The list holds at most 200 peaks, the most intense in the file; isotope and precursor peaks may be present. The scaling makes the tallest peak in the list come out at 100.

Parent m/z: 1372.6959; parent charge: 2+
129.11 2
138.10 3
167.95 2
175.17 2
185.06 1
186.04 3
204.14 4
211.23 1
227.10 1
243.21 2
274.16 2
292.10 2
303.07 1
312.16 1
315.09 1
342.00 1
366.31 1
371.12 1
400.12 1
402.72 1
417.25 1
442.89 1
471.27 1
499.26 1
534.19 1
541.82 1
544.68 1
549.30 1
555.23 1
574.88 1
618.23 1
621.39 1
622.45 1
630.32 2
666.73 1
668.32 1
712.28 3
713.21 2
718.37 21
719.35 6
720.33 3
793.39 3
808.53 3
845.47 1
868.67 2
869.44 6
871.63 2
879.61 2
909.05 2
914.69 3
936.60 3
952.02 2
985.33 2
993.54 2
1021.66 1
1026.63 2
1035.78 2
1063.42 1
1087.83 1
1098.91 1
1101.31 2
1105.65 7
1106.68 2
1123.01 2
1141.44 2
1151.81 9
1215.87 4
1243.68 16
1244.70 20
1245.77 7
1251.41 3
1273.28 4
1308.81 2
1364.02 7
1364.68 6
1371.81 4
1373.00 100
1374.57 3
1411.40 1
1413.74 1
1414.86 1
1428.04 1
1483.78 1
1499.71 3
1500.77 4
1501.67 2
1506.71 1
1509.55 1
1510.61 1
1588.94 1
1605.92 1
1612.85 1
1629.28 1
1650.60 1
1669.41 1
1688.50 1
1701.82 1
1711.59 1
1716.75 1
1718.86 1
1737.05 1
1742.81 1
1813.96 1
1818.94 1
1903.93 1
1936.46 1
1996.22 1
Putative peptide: AENKPGDENANAAEVEPEAPLVVRPK, probability 98%
Theoretical neutral mass: 2743.3777 Da | Cleavages seen: 11 of 25 | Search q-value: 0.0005 | Taxon: Mus musculus | Residues the ladder does not order: A1-N3, P5-D7, E8-A10, N11-E14, V15-E16, P17-E18, P20-V22, P25-K26
Matched peaks: 400.12 is y3 | 499.26 is y4 | 808.53 is y7 | 879.61 is y8 | 1105.65 is y10 | 1151.81 is y22(2+) | 1215.87 is y23(2+) | 315.09 is b3 | 712.28 is b7 | 1026.63 is b10 | 1411.40 is b14 | 1251.41 is b24(2+) | 129.11 is y1-H2O | 227.10 is y2-NH3 | 1364.02 is precursor-H2O(2+) | 713.21 is b7 iso1 | 1106.68 is y10 iso1

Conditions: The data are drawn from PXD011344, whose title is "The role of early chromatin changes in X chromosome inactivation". Biological source: Mus musculus. Sample details: strain: TX1072 female embryonic stem cell line or derived clone; material: embryonic stem cell nuclear extract; extract: anti-FLAG immunoprecipitation, on-bead digest. Enzyme: trypsin. Acquisition: HCD on Orbitrap Fusion. MS2 resolution: low (0.5 m/z tolerance).